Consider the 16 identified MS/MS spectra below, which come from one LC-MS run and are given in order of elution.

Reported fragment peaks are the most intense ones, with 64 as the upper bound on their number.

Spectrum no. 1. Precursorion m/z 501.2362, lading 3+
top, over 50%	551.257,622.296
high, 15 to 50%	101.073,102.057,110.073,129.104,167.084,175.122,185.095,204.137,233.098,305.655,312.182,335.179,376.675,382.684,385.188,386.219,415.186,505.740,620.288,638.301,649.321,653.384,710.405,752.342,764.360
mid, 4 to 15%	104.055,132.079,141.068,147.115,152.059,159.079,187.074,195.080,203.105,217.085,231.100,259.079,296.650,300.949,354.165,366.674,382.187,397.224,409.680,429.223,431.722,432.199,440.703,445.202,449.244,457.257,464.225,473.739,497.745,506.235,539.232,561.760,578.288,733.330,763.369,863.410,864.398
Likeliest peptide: ADQHSVNQASEMGK [almost certain]
Measured neutral mass: 1500.687 Da; Residues whose order the peaks leave open: A1-D2, Q3-S5
Assignments:
- 101.073: Imm-Q
- 102.057: Imm-E
- 104.055: Imm-M
- 110.073: Imm-H
- 129.104: y1-H2O
- 147.115: y1
- 159.079: a2
- 187.074: b2
- 204.137: y2
- 335.179: y3
- 366.674: y7-H2O(2+)
- 376.675: b7(2+)
- 440.703: b8(2+)
- 464.225: y4
- 539.232: b5
- 551.257: y5
- 620.288: b6-H2O
- 622.296: y6
- 638.301: b6
- 733.330: y7-NH3
- 752.342: b7
- 864.398: y8
Apparently also in the isolation window: EM[Oxidation]TEMVNAEHHR, 3+, precursor 500.56. Ions: y1 175.122, y2 312.182, y3 449.244, y4 578.288, y5 649.321, y6 763.369

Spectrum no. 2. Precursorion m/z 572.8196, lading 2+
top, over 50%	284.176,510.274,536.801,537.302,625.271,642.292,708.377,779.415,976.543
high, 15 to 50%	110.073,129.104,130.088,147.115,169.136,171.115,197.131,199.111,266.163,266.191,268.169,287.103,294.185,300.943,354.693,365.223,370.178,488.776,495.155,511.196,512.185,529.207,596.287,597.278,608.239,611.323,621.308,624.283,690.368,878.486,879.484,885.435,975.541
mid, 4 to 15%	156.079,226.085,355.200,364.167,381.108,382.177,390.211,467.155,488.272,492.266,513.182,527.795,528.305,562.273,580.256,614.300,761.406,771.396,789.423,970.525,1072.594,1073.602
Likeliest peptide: SRIPMGENLK [highly likely]
Protein's organism: Carnobacterium divergens; Measured neutral mass: 1143.625 Da; Residues whose order the peaks leave open: S1-E7
Assignments:
- 130.088: y1-NH3
- 147.115: y1
- 771.396: b7
- 885.435: b8

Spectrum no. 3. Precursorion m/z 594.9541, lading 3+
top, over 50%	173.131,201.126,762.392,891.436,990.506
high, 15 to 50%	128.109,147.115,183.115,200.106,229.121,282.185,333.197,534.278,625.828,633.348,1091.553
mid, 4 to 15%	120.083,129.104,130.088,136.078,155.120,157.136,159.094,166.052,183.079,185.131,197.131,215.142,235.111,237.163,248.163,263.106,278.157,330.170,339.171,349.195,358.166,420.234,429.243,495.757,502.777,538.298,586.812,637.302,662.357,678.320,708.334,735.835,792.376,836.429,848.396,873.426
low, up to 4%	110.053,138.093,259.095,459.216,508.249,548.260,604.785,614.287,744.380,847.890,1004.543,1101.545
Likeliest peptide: AQLDFDEQKAEEMTK [highly likely]
Protein's organism: Carnobacterium divergens; Measured neutral mass: 1781.840 Da; Residues whose order the peaks leave open: A1-Q2, D6-Q8, A10-E11, E12-M13
Assignments:
- 120.083: Imm-F
- 129.104: y1-H2O
- 130.088: y1-NH3
- 147.115: y1
- 183.079: b2-NH3
- 200.106: b2
- 248.163: y2
- 508.249: y4
- 604.785: y10(2+)
- 678.320: y11(2+)
- 708.334: y6
- 735.835: y12(2+)
- 792.376: y13(2+)
- 836.429: y7
- 847.890: y14-NH3(2+)
- 848.396: y14-NH3(2+) isotope
Apparently also in the isolation window: VTVEEVNAAMK, 2+, precursor 595.82. Ions: b2 201.126, y2 278.157, y3 349.195, y4 420.234, b4 429.243, y5 534.278, y6 633.348, y7 762.392, y8 891.436, y9 990.506, y10 1091.553

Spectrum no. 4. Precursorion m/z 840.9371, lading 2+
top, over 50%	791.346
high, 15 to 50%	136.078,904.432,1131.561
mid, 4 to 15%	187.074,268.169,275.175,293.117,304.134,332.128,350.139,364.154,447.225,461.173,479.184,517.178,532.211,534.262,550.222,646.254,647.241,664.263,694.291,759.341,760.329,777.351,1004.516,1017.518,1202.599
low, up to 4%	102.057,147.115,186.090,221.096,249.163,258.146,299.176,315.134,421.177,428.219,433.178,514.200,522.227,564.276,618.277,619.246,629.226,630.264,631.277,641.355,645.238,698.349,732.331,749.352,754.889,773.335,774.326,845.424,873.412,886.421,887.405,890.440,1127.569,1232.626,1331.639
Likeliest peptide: ATLYDISDEEQLRK [highly likely]
Protein's organism: Carnobacterium divergens; Measured neutral mass: 1679.860 Da; Residues whose order the peaks leave open: A1-T2, S7-R13
Assignments:
- 102.057: Imm-E
- 136.078: Imm-Y
- 147.115: y1
- 268.169: b3-H2O
- 564.276: b5
- 698.349: y11(2+)
- 754.889: y12(2+)
- 1004.516: y8
- 1232.626: y10
Apparently also in the isolation window: EGYEANILPC[Carbamidomethyl]SGDQK, 2+, precursor 840.89. Ions: b2 187.074, y2 275.175, b3 350.139, y4 447.225, b4 479.184, y5 534.262, b5 550.222, b6 664.263, y6 694.291, b7 777.351, y7 791.346, b8 890.440, y8 904.432, y9 1017.518, y10 1131.561, y11 1202.599, y12 1331.639

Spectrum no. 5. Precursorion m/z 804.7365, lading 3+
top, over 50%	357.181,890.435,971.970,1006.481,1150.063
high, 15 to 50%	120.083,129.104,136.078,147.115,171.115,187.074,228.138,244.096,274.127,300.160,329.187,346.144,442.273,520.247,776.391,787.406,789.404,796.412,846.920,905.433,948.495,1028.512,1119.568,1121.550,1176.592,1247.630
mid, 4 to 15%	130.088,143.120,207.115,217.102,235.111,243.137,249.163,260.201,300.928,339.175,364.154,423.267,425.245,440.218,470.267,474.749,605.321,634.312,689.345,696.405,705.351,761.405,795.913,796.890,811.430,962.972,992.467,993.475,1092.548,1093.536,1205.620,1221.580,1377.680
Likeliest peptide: IGGELYSDSLGDEKHDTATYIK [almost certain]
Measured neutral mass: 2411.188 Da; Residues whose order the peaks leave open: S9-L10, G11-K14, T17-T19
Assignments:
- 129.104: y1-H2O
- 130.088: y1-NH3
- 136.078: Imm-Y
- 143.120: a2
- 147.115: y1
- 171.115: b2
- 187.074: internal GE
- 228.138: b3
- 243.137: internal EL
- 244.096: internal GGE
- 260.201: y2
- 300.160: internal GEL
- 329.187: a4
- 339.175: b4-H2O
- 357.181: b4
- 423.267: y3
- 442.273: a5
- 470.267: b5
- 474.749: y8(2+)
- 689.345: y12(2+)
- 696.405: y6
- 789.404: y14(2+)
- 811.430: y7
- 846.920: y15(2+)
- 890.435: y16(2+)
- 948.495: y8
- 962.972: y17-H2O(2+)
- 971.970: y17(2+)
- 1028.512: y18(2+)
- 1121.550: y20(2+)
- 1150.063: y21(2+)
- 1377.680: y12

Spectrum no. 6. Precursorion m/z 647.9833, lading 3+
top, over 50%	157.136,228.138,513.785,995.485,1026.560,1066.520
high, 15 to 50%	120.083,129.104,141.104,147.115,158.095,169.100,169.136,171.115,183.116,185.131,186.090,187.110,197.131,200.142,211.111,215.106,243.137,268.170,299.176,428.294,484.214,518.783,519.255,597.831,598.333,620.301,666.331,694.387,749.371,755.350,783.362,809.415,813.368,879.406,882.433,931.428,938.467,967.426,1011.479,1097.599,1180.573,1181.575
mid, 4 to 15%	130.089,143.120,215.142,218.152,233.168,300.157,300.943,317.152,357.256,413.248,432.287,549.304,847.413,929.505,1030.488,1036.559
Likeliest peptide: AIADMKDGEVVM[Oxidation]FENTR [highly likely]
Protein's organism: Carnobacterium divergens; Measured neutral mass: 1940.928 Da; Residues whose order the peaks leave open: A1-I2, A3-E9, E14-R17
Assignments:
- 120.083: Imm-F
- 157.136: a2
- 158.095: y1-NH3
- 185.131: b2
- 519.255: y4
- 666.331: y5
- 749.371: y6-CH4SO
- 813.368: y6
- 879.406: y15(2+)
- 931.428: b9
- 1011.479: y8
- 1030.488: b10
Apparently also in the isolation window: INAGEDFDTLAK, 2+, precursor 647.33. Ions: y1 147.115, y2 218.152, b2 228.138, b3 299.176, y4 432.287, y6 694.387, y7 809.415, y9 995.485, y10 1066.520

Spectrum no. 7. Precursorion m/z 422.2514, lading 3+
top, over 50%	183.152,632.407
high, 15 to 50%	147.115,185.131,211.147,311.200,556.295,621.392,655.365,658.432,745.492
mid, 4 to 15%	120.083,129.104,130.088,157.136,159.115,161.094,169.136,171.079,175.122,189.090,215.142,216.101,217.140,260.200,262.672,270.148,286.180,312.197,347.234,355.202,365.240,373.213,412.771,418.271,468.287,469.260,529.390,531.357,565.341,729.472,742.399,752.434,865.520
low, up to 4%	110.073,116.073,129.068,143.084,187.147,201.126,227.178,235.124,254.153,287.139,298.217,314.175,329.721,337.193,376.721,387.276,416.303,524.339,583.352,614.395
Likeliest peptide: TNAILMPHVIR [highly likely]
Measured neutral mass: 1263.732 Da; Residues whose order the peaks leave open: T1-N2, V9-I10
Assignments:
- 110.073: Imm-H
- 175.122: y1
- 216.101: b2
- 262.672: y4(2+)
- 287.139: b3
- 311.200: y5(2+)
- 376.721: y6(2+)
- 387.276: y3
- 524.339: y4
- 621.392: y5
- 752.434: y6
- 865.520: y7
Apparently also in the isolation window: PITLASIK, 2+, precursor 421.78. Ions: y1 147.115, b2 211.147, y2 260.200, b3 312.197, y3 347.234, y4 418.271, y5 531.357, b6 583.352, y6 632.407, y7 745.492

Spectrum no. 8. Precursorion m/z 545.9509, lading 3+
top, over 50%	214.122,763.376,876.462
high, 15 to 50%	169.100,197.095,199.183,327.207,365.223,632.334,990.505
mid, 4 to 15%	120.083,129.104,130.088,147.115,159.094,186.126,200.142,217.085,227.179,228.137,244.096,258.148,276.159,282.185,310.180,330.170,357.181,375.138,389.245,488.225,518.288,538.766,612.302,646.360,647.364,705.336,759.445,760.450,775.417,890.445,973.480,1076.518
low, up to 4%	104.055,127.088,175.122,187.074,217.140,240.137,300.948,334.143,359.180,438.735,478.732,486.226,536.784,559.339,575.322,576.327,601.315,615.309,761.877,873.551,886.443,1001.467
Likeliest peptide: LIGEFWDTDQQKR [highly likely]
Measured neutral mass: 1634.831 Da; Residues whose order the peaks leave open: G3-E4, T8-D9, Q10-K12
Assignments:
- 120.083: Imm-F
- 159.094: Imm-W
- 175.122: y1
- 199.183: a2
- 227.179: b2
- 538.766: y8(2+)
- 559.339: y4
- 612.302: y9(2+)
- 705.336: y11(2+)
- 761.877: y12(2+)
- 775.417: y6
- 890.445: y7
- 1076.518: y8
Apparently also in the isolation window: VNLMNELEK, 2+, precursor 545.29. Ions: y1 147.115, b2 214.122, y2 276.159, b3 327.207, y3 389.245, y4 518.288, y5 632.334, y6 763.376, y7 876.462, y8 990.505

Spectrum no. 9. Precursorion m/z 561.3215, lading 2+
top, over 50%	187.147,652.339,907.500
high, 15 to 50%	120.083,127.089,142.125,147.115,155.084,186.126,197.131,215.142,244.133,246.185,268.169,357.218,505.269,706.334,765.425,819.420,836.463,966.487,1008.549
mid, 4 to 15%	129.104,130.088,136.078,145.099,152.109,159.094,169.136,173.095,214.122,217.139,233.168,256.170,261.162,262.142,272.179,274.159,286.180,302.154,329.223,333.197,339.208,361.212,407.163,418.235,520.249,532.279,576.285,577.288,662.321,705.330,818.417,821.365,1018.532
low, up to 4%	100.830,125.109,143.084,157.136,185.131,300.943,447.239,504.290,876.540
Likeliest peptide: ITAALFSGDVK [almost certain]
Protein's organism: Carnobacterium divergens; Measured neutral mass: 1120.628 Da; Residues whose order the peaks leave open: none
Assignments:
- 120.083: Imm-F
- 129.104: y1-H2O
- 130.088: y1-NH3
- 143.084: internal AA
- 145.099: internal TA-CO
- 147.115: y1
- 157.136: internal AL-CO
- 173.095: internal TA
- 185.131: internal AL
- 187.147: a2
- 197.131: b2-H2O
- 215.142: b2
- 233.168: internal LF-CO
- 244.133: y5-H2O(2+)
- 246.185: y2
- 256.170: internal AAL
- 261.162: internal LF
- 268.169: b3-H2O
- 286.180: b3
- 329.223: a4
- 339.208: b4-H2O
- 357.218: b4
- 361.212: y3
- 407.163: internal FSGD
- 418.235: y4
- 505.269: y5
- 652.339: y6
- 765.425: y7
- 836.463: y8
- 907.500: y9
- 1008.549: y10
Apparently also in the isolation window: GPFLEENWK, 2+, precursor 560.28. Ions: b2 155.084, b3 302.154, y2 333.197, y3 447.239, y4 576.285, y5 705.330, y6 818.417

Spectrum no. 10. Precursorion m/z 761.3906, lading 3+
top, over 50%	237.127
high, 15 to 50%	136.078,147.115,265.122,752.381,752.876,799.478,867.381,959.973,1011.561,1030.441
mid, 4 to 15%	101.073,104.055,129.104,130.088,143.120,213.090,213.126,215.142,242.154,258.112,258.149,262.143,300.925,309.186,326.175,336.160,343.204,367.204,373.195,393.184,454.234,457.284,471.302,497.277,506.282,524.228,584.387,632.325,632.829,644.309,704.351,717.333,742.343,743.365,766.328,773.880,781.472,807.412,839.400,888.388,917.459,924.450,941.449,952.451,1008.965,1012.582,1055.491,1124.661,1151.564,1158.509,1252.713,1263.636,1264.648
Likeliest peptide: KSALAIGGTPDLQYTNQMMDK [almost certain]
Protein's organism: Carnobacterium divergens; Measured neutral mass: 2281.150 Da; Residues whose order the peaks leave open: K1-A5, G7-T9, P10-D11, N16-Q17
Assignments:
- 101.073: Imm-Q
- 104.055: Imm-M
- 129.104: y1-H2O
- 130.088: y1-NH3
- 136.078: Imm-Y
- 147.115: y1
- 242.154: internal AIG
- 262.143: y2
- 326.175: internal PDL
- 343.204: internal SALA
- 393.184: y3
- 454.234: internal PDLQ
- 471.302: b5
- 497.277: b11-H2O(2+)
- 506.282: b11(2+)
- 524.228: y4
- 584.387: b6
- 742.343: y12(2+)
- 766.328: y6
- 781.472: b9-H2O
- 799.478: b9
- 867.381: y7
- 1011.561: b11
- 1030.441: y8
- 1158.509: y9
- 1252.713: b13

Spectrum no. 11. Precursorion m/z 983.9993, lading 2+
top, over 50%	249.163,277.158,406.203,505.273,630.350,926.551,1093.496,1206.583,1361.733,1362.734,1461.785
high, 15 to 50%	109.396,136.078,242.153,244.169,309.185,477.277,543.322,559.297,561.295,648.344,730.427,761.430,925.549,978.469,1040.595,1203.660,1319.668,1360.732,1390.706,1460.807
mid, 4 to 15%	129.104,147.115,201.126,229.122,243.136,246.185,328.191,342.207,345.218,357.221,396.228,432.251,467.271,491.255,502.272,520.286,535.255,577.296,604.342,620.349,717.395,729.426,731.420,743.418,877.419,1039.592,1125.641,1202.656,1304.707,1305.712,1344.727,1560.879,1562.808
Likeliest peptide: GAIYTAALLDTC[Carbamidomethyl]GVESTPK [highly likely]
Measured neutral mass: 1965.984 Da; Residues whose order the peaks leave open: G1-I3, Y4-A6, C12-V14
Assignments:
- 129.104: y1-H2O
- 136.078: Imm-Y
- 147.115: y1
- 242.153: b3
- 244.169: y2
- 328.191: y3-NH3
- 342.207: internal LLD
- 345.218: y3
- 357.221: internal TAAL
- 432.251: y4
- 559.297: b6-H2O
- 561.295: y5
- 620.349: a7
- 648.344: b7
- 743.418: b8-H2O
- 761.430: b8
- 877.419: y8
- 978.469: y9
- 1093.496: y10
- 1206.583: y11
- 1319.668: y12
- 1390.706: y13
Apparently also in the isolation window: YIEVVGTYNPVVSPAEVK, 2+, precursor 982.54. Ions: y2 246.185, b2 277.158, b3 406.203, b4 505.273, y5 543.322, b5 604.342, y6 630.350, y7 729.426, y9 925.549, y10 1039.592, y11 1202.656, y13 1360.732

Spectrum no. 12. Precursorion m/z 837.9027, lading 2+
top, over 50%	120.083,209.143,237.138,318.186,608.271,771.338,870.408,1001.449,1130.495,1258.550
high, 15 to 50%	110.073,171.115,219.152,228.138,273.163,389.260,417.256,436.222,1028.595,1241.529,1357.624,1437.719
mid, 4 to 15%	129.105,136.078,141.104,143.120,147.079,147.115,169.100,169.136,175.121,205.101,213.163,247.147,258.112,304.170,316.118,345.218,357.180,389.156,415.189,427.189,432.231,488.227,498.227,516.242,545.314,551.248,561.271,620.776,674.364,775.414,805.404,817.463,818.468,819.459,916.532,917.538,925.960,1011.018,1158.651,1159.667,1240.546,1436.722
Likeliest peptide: IGFVQEMVYGDSSSR [almost certain]
Measured neutral mass: 1673.791 Da; Residues whose order the peaks leave open: I1-G2
Assignments:
- 120.083: Imm-F
- 136.078: Imm-Y
- 143.120: a2
- 171.115: b2
- 175.121: y1
- 205.101: internal GF
- 219.152: internal FV-CO
- 228.138: internal VQ
- 247.147: internal FV
- 258.112: internal QE
- 304.170: internal GFV
- 318.186: b3
- 357.180: internal VQE
- 389.156: internal QEM
- 389.260: a4
- 417.256: b4
- 427.189: y8-NH3(2+)
- 432.231: internal GFVQ
- 436.222: y4
- 488.227: internal VQEM
- 545.314: b5
- 551.248: y5
- 608.271: y6
- 620.776: y11-H2O(2+)
- 674.364: b6
- 771.338: y7
- 805.404: b7
- 870.408: y8
- 1001.449: y9
- 1130.495: y10
- 1240.546: y11-H2O
- 1241.529: y11-NH3
- 1258.550: y11
- 1357.624: y12

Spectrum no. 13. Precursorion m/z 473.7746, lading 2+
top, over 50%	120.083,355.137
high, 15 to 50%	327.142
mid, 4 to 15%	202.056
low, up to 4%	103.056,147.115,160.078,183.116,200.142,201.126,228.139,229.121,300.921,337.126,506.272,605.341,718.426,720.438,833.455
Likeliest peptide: LDLVDMLK [highly likely]
Protein's organism: Carnobacterium divergens; Measured neutral mass: 945.535 Da; Residues whose order the peaks leave open: D5-L7
Assignments:
- 147.115: y1
- 201.126: a2
- 229.121: b2
- 506.272: y4
- 605.341: y5
- 718.426: y6
- 833.455: y7

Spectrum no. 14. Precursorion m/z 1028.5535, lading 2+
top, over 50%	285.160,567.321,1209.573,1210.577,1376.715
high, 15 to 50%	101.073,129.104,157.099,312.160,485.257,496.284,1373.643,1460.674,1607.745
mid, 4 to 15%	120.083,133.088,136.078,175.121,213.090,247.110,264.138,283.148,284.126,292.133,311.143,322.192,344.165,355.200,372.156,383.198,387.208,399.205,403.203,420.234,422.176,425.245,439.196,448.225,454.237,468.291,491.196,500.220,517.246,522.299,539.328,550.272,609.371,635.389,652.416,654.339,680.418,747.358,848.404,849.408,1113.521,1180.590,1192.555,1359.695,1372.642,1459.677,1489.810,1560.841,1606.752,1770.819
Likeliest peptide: APDVLAIPVGNAGNISAYWK [highly likely]
Measured neutral mass: 2055.092 Da; Residues whose order the peaks leave open: A1-D3, P8-V9, G10-I15, A17-K20
Assignments:
- 129.104: y1-H2O
- 136.078: Imm-Y
- 284.126: b3
- 285.160: internal GNI
- 312.160: internal PDV
- 355.200: a4
- 383.198: b4
- 425.245: internal PDVL
- 468.291: a5
- 496.284: b5
- 539.328: a6
- 550.272: y4-NH3
- 567.321: b6
- 609.371: internal PDVLAI
- 654.339: y5
- 1180.590: y11
- 1359.695: y13-NH3
- 1376.715: y13
- 1489.810: b16

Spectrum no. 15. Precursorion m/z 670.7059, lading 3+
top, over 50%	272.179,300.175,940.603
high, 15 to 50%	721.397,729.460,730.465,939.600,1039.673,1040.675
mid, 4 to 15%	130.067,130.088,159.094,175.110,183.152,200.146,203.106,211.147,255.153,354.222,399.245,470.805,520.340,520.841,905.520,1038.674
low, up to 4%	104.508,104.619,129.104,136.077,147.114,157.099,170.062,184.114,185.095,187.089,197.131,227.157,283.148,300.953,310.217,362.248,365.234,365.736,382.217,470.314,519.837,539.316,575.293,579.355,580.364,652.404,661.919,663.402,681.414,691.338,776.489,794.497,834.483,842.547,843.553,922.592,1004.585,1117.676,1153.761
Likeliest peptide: TTLDLADYLVAIPFDSKK [highly likely]
Measured neutral mass: 2009.096 Da; Residues whose order the peaks leave open: L3-Y8, P13-D15, S16-K17
Assignments:
- 129.104: y1-H2O
- 130.088: y1-NH3
- 136.077: Imm-Y
- 147.114: y1
- 175.110: a2
- 185.095: b2-H2O
- 203.106: b2
- 362.248: y3
- 721.397: y6
- 834.483: y7
- 905.520: y8
- 1004.585: y9
- 1117.676: y10

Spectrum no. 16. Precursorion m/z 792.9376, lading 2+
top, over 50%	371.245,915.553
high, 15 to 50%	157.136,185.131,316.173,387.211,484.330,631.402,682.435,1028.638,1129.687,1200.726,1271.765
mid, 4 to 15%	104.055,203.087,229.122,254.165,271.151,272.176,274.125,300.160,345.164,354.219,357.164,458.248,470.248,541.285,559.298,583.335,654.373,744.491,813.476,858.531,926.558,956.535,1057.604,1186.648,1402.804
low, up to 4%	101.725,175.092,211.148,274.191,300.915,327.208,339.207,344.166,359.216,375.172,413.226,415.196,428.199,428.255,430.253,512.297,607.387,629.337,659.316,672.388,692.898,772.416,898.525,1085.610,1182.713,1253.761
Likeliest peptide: IDAVEMLMPSLLPR [highly likely]
Protein's organism: Carnobacterium divergens; Measured neutral mass: 1583.861 Da; Residues whose order the peaks leave open: I1-D2, P9-L12, P13-R14
Assignments:
- 104.055: Imm-M
- 229.122: b2
- 254.165: y2-H2O
- 272.176: y2
- 300.160: b3
- 659.316: b6
- 682.435: y6
- 813.476: y7
- 926.558: y8
- 1057.604: y9
- 1186.648: y10

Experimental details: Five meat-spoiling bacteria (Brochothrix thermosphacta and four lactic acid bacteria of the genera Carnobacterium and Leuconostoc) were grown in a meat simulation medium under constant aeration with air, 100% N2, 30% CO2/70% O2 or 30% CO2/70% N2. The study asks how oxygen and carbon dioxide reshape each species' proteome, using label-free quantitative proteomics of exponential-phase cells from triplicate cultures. Sample conditions: material: bacterial cells; medium: meat simulation medium; time: exponential growth phase. The enzyme used for digestion was trypsin. Tandem mass spectra were obtained on Q Exactive HF-X by means of HCD fragmentation.